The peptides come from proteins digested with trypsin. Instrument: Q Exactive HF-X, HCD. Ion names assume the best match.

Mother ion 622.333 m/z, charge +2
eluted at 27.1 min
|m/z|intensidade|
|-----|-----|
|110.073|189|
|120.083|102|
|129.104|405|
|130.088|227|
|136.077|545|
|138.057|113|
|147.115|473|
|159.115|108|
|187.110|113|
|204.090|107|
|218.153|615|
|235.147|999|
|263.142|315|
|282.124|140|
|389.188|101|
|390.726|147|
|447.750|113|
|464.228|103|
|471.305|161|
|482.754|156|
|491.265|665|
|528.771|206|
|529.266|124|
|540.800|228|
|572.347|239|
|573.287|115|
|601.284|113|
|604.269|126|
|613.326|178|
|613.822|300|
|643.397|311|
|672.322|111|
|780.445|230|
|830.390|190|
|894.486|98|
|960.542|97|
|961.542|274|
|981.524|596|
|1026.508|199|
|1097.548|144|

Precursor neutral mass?
That works out to 1242.651 Da: (m/z − 1.00728) × 2.

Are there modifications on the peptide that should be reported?
No, none.

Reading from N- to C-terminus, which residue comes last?
K, lysine.

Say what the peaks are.
y1 +K = 147.12, y2 +A = 218.15, y6 = 572.35, y8 +HA = 780.45, y8 2+ = 390.73, y9 +N = 894.49, y9 2+ = 447.75, y10 +S = 981.52, y10 2+ = 491.27, y11 2+ +V = 540.80, b2 +YV = 263.14, b5 +SNH = 601.28, b6 +A = 672.32, b8 +TG = 830.39, b9 2+ +P = 464.23, b10 +V = 1026.51, b11 +A = 1097.55, y1-H2O = 129.10, y1-NH3 = 130.09, y10-NH3 2+ = 482.75, a2 = 235.15, a5 = 573.29, parent-H2O 2+ = 613.33, parent-NH3 2+ = 613.82, internal VS-CO = 159.12, internal VS = 187.11, imm H = 110.07, imm Y = 136.08

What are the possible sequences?
YVSNHATGPVAK - 0.99

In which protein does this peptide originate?
HAD-IIB family hydrolase (KII88_08985, A0AB35G104, Leuconostoc gelidum), residues 119 to 130 (not unique: other genes encoding it, 1).

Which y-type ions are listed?
y1, y2, y6, y8, y9, y10 and y11.